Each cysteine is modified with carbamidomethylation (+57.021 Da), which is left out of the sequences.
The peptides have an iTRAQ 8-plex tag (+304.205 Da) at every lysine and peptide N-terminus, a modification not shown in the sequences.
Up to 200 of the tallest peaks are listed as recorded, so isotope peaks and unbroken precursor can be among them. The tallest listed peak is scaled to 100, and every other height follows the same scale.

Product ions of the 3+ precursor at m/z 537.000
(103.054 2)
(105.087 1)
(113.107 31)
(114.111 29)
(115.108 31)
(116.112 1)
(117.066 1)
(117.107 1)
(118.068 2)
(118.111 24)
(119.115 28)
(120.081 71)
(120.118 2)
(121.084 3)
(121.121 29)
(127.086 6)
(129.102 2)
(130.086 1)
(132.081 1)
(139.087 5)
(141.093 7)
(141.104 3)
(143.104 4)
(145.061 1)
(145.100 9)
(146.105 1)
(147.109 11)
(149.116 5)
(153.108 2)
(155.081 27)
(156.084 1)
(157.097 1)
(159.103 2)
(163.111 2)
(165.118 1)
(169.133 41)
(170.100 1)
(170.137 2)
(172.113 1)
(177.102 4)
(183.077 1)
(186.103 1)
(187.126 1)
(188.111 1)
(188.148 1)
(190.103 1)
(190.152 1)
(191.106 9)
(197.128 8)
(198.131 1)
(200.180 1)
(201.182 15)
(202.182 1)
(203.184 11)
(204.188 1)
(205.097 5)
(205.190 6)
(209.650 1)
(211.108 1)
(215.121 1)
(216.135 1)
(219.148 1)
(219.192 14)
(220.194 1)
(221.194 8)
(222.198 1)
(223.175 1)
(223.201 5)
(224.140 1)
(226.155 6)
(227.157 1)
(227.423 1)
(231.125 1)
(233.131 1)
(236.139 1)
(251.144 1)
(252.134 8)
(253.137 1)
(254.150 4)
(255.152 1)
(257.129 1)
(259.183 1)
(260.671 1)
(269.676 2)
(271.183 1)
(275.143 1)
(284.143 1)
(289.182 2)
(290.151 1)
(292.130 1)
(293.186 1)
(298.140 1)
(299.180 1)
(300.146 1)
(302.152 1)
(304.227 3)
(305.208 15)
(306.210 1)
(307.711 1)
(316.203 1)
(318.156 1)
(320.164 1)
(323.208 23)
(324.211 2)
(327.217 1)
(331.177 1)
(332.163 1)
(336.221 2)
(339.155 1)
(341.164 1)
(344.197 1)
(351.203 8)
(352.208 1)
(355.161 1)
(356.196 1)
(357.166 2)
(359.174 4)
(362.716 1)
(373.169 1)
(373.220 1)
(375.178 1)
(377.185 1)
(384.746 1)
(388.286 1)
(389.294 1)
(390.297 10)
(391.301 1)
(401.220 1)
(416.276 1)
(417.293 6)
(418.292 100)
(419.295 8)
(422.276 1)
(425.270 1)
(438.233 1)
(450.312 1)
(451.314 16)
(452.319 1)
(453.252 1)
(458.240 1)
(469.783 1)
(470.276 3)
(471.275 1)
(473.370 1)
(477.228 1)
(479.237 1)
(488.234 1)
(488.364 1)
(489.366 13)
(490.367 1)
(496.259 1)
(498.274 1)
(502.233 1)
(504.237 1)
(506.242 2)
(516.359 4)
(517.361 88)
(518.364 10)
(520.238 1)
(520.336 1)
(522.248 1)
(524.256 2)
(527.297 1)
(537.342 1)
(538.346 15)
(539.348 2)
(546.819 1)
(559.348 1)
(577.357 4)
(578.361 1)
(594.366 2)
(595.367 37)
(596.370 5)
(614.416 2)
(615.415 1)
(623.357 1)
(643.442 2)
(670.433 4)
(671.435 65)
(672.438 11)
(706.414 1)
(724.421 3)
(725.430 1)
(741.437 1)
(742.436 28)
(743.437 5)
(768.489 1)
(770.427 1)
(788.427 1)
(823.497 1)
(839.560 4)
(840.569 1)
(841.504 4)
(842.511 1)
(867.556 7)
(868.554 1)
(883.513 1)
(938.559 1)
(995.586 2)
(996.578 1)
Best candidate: LVPGPVFGSK
Probability: 0.99
Mods: only the fixed ones
Elemental formula: C62[13C]14H125N17[15N]2O18
Calculated monoisotopic mass: 1607.9860 Da
Explained intensity: 69%
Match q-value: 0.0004
Neutral mass: 1607.978 Da
Identified fragments: 113.107 tag reporter, 114.111 tag reporter, 115.108 tag reporter, 116.112 tag reporter, 117.066 internal-GS-CO, 117.107 tag reporter, 118.111 tag reporter, 119.115 tag reporter, 120.118 tag reporter, 121.121 tag reporter, 127.086 internal-PG-CO, 145.061 internal-GS, 155.081 internal-PG, 156.084 internal-PG M+1, 169.133 internal-VP-CO, 170.137 internal-VP-CO M+1, 177.102 internal-FG-CO, 197.128 internal-VP, 198.131 internal-VP M+1, 205.097 internal-FG, 252.134 internal-PGP, 253.137 internal-PGP M+1, 254.150 internal-VPG, 255.152 internal-VPG M+1, 260.671 y2-H2O²⁺, 269.676 y2²⁺, 289.182 y3-H2O²⁺, 292.130 internal-FGS, 305.208 cleaved tag, 306.210 cleaved tag M+1, 344.197 internal-PVF, 351.203 internal-VPGP, 352.208 internal-VPGP M+1, 362.716 y4-H2O²⁺, 390.297 a1, 391.301 a1 M+1, 418.292 b1, 419.295 b1 M+1, 451.314 y1, 452.319 y1 M+1, 469.783 y6²⁺, 489.366 a2, 490.367 a2 M+1, 517.361 b2, 518.364 b2 M+1, 520.336 y2-H2O, 546.819 y8²⁺, 577.357 y3-H2O, 578.361 y3-H2O M+1, 595.367 y3, 596.370 y3 M+1, 614.416 b3, 615.415 b3 M+1, 643.442 a4, 671.435 b4, 672.438 b4 M+1, 724.421 y4-H2O, 725.430 y4-H2O M+1, 742.436 y4, 743.437 y4 M+1, 768.489 b5, 823.497 y5-H2O, 839.560 a6, 840.569 a6 M+1, 841.504 y5, 842.511 y5 M+1, 867.556 b6, 868.554 b6 M+1, 938.559 y6, 995.586 y7

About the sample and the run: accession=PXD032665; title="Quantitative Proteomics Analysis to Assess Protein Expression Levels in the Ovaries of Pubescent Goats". The specimen is from Capra hircus. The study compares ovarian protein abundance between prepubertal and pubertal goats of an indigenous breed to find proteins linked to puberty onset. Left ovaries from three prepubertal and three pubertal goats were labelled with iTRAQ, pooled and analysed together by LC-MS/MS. Experimental condition: strain: Anhui white goat; material: ovary; itraq mix: prepubertal and pubertal ovaries. Enzyme: trypsin. The measurements were made on Q Exactive HF.